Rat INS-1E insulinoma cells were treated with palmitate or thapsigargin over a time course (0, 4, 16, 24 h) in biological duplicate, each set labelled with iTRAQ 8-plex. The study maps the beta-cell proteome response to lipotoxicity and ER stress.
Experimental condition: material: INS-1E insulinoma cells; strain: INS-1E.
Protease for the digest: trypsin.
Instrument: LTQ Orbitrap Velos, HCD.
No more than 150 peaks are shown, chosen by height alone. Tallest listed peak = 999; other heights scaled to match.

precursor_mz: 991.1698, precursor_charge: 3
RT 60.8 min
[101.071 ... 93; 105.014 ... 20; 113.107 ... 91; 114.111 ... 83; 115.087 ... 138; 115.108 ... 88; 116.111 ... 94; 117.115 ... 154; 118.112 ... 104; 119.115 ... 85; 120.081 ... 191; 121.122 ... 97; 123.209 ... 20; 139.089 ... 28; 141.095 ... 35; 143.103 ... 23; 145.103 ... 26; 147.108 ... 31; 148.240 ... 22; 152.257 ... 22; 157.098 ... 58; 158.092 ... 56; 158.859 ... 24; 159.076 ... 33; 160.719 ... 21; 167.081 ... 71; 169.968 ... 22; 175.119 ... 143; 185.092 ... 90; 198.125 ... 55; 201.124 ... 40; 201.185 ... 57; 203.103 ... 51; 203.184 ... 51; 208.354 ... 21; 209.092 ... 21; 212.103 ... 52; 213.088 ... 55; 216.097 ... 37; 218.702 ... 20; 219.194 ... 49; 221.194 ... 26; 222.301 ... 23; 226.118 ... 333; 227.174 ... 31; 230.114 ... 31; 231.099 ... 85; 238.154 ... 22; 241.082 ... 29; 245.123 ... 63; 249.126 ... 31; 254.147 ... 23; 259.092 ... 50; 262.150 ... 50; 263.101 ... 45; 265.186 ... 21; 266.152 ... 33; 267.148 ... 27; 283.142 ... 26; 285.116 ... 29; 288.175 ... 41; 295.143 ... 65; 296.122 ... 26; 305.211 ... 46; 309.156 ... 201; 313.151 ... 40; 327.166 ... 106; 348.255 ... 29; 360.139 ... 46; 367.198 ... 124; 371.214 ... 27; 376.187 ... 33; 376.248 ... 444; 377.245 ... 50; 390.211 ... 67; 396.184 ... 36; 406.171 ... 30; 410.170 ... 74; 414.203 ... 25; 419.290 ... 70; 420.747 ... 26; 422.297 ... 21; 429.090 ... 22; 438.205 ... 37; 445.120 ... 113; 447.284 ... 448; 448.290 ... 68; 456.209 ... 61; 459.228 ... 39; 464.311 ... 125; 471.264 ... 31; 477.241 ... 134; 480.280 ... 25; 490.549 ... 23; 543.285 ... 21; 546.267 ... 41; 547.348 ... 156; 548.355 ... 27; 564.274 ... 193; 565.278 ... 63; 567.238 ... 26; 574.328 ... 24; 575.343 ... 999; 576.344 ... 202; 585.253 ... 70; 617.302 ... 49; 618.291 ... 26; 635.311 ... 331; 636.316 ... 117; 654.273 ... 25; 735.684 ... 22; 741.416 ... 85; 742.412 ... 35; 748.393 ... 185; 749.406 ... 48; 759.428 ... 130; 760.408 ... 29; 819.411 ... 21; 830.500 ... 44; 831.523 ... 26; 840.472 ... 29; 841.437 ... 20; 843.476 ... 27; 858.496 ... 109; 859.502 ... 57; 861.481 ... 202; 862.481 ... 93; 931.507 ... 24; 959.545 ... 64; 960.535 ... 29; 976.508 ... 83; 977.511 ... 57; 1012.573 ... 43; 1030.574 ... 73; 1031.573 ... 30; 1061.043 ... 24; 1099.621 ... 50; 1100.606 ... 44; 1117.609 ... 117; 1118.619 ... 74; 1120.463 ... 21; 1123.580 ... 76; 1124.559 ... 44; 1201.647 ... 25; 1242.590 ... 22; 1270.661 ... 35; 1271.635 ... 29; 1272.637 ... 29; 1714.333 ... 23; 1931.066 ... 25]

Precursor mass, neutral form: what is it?
2970.488 Da [(m/z − 1.00728) × 3].

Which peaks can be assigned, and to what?
y1 at 175.119, y2 at 262.150, y3 at 390.211, y4 at 477.241, y5 at 564.274, y6 at 635.311, y7 at 748.393, y8 at 861.481, y9 at 976.508, y10 at 1123.580, y11 at 1270.661, b1 at 376.248, b2 at 447.284, b3 at 575.343, b5 at 759.428, b6 at 858.496, b7 at 959.545, b8 at 1030.574, b9 at 1117.609, y1-NH3 at 158.092, y2-NH3 at 245.123, y4-H2O at 459.228, y4-H2O++ at 230.114, y5-H2O at 546.267, y6-H2O at 617.302, y6-NH3 at 618.291, y6-H2O++ at 309.156, y8-H2O at 843.476, b5-H2O at 741.416, b6-H2O at 840.472, b8-H2O at 1012.573, b9-H2O at 1099.621, b9-NH3 at 1100.606, a1 at 348.255, a2 at 419.290, a3 at 547.348, a6 at 830.500, int. PS-CO at 157.098, int. AS at 159.076, int. PS-H2O at 167.081, int. PS at 185.092, int. QP-CO at 198.125, int. VT at 201.124, int. TE-CO at 203.103, int. TE-H2O at 213.088, int. SQ at 216.097, int. QP at 226.118, int. LI at 227.174, int. TE at 231.099, int. EE-H2O at 241.082, int. EE at 259.092, int. FD at 263.101, int. FF-CO at 267.148, int. FF at 295.143, int. QPS at 313.151, int. PQT at 327.166, int. TEE at 360.139, int. FDL at 376.187, int. FFD at 410.170, int. SPQT at 414.203, int. PQTE at 456.209, int. PSVTAS at 543.285, int. PQTEE at 585.253, immonium Q at 101.071, whole tag at 305.211, reporter ion at 113.107, reporter ion at 114.111, reporter ion at 115.108, reporter ion at 116.111, reporter ion at 117.115, reporter ion at 118.112, reporter ion at 119.115, reporter ion at 121.122, b1 isotope at 377.245, b2 isotope at 448.290, a3 isotope at 548.355, y5 isotope at 565.278, b3 isotope at 576.344, y6 isotope at 636.316, b5-H2O isotope at 742.412, y7 isotope at 749.406, b6 isotope at 859.502, y8 isotope at 862.481, b7 isotope at 960.535, y9 isotope at 977.511, b8 isotope at 1031.573, b9 isotope at 1118.619

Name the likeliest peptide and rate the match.
[iTRAQ8plex]-AAQPSVTASPQTEEFFDLIASSQSR, probability 0.99

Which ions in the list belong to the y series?
y1, y2, y3, y4, y5, y6, y7, y8, y9, y10 and y11.

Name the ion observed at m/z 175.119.
For m/z 175.119, the assignment is y1: the last residue (R), charge 1+.